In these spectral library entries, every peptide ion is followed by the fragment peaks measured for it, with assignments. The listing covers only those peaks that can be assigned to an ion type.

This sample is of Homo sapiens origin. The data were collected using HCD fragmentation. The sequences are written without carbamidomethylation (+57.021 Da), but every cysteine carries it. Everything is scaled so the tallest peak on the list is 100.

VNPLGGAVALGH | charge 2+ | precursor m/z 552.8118
110.072 <7> H immonium
156.077 <26> y1
171.113 <4> internal LG
183.150 <56> internal PL-CO
186.124 <6> a2
197.093 <14> b2-NH3
211.145 <24> internal PL
212.103 <4> internal NP
213.099 <32> y2
214.119 <39> b2
228.135 <4> internal LGG
268.166 <7> internal PLG
285.156 <3> internal GGAV
294.146 <4> b3-NH3
299.172 <6> internal LGGA
311.172 <10> b3
325.188 <9> internal NPL
326.183 <17> y3
396.226 <6> internal PLGGA
396.265 <3> a4
397.221 <26> y4
424.257 <4> b4
446.257 <77> y10²⁺
464.253 <3> b5-NH3
481.278 <2> b5
495.295 <8> internal PLGGAV
496.291 <14> y5
503.274 <3> y11²⁺
624.349 <15> y7
681.370 <100> y8
891.507 <45> y10
Reliability: 99%

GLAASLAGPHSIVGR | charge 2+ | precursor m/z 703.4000
112.087 <10> R-NH3 immonium
129.112 <4> R immonium
143.118 <33> a2
157.108 <5> y1-H2O
158.092 <20> y1-NH3
171.113 <48> b2
173.128 <5> internal SL-CO
175.119 <88> y1
183.112 <3> internal SL-H2O
185.165 <20> internal IV-CO
201.123 <10> internal SL
212.103 <5> internal AAS-H2O
213.159 <36> internal IV
226.118 <18> internal AGP
230.114 <6> internal AAS
232.140 <19> y2
242.149 <67> b3
285.191 <9> a4
313.187 <9> b4
329.183 <8> internal SLAG
331.209 <13> y3
372.223 <7> a5
382.208 <12> b5-H2O
383.219 <6> y7²⁺
400.220 <14> b5
411.733 <13> y8²⁺
444.290 <6> y4
447.250 <25> y9²⁺
495.293 <13> b6-H2O
503.792 <12> y10²⁺
531.326 <17> y5
547.308 <24> y11²⁺
566.331 <5> b7-H2O
582.827 <18> y12²⁺
618.346 <15> y13²⁺
668.380 <16> y6
694.391 <7> precursor-H2O²⁺
765.435 <42> y7
822.456 <100> y8
875.464 <5> b10
876.469 <5> y9-NH3
893.493 <94> y9
1006.578 <29> y10
1093.609 <50> y11
1164.645 <19> y12
1235.681 <8> y13
Reliability: 99%

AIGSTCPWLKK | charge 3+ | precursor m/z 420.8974
117.066 <6> internal GS-CO
127.050 <1> internal GS-H2O
129.102 <23> y1-H2O
130.086 <11> y1-NH3
133.043 <14> C(cam) immonium
145.060 <7> internal GS
147.112 <15> y1
157.133 <100> a2
159.091 <2> W immonium
185.128 <11> b2
234.090 <2> internal TC-CO
242.185 <6> internal LK
244.074 <3> internal TC-H2O
256.143 <4> internal PW-CO
257.196 <4> y2-H2O
262.084 <5> internal TC
275.207 <13> y2
284.139 <18> internal PW
336.213 <1> y5²⁺
388.291 <8> y3
397.223 <10> internal PWL
416.227 <4> y6²⁺
428.263 <1> internal WLK
444.168 <4> internal CPW
457.753 <1> y7-H2O²⁺
466.755 <5> y7²⁺
510.270 <4> y8²⁺
525.315 <4> internal PWLK
529.772 <3> y9-H2O²⁺
538.780 <8> y9²⁺
557.252 <3> internal CPWL
574.368 <5> y4
671.422 <40> y5
831.452 <8> y6
932.497 <4> y7
Reliability: 99%

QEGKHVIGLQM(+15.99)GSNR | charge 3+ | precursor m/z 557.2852
101.070 <13> a1
143.117 <15> internal IG-CO
171.112 <9> internal IG
175.120 <8> y1
186.123 <6> internal GK
230.113 <17> a2
241.081 <6> b2-NH3
258.105 <7> b2
281.641 <7> b5-H2O²⁺
331.174 <25> b6-H2O²⁺
331.666 <12> b6-NH3²⁺
345.652 <21> y6-H2O²⁺
346.144 <7> y6-NH3²⁺
354.655 <24> y6²⁺
376.193 <8> y3
387.717 <22> b7-H2O²⁺
396.718 <8> b7²⁺
416.223 <14> b8-H2O²⁺
416.720 <16> b8-NH3²⁺
433.214 <100> y4
472.768 <13> b9-H2O²⁺
473.263 <6> b9-NH3²⁺
481.773 <17> b9²⁺
496.250 <7> y9²⁺
516.251 <43> y5-CH4SO
536.798 <14> b10-H2O²⁺
537.291 <16> b10-NH3²⁺
551.281 <96> precursor-H2O³⁺
562.276 <10> b5-H2O
563.257 <20> b5-NH3
580.248 <88> y5
614.316 <10> y11²⁺
644.308 <33> y6-CH4SO
661.338 <7> b6-H2O
662.323 <43> b6-NH3
674.877 <9> y13-CH4SO²⁺
679.353 <14> b6
691.282 <16> y6-NH3
706.868 <14> y13²⁺
707.372 <20> y13²⁺ isotope
708.305 <68> y6
757.388 <10> y7-CH4SO
762.401 <6> y14-H2O²⁺
771.397 <13> y14²⁺
775.408 <24> b7-NH3
814.414 <49> y8-CH4SO
821.387 <13> y7
832.429 <29> b8-NH3
849.457 <12> b8
861.379 <12> y8-NH3
878.410 <81> y8
927.499 <19> y9-CH4SO
945.510 <30> b9-NH3
991.495 <24> y9
Reliability: 99%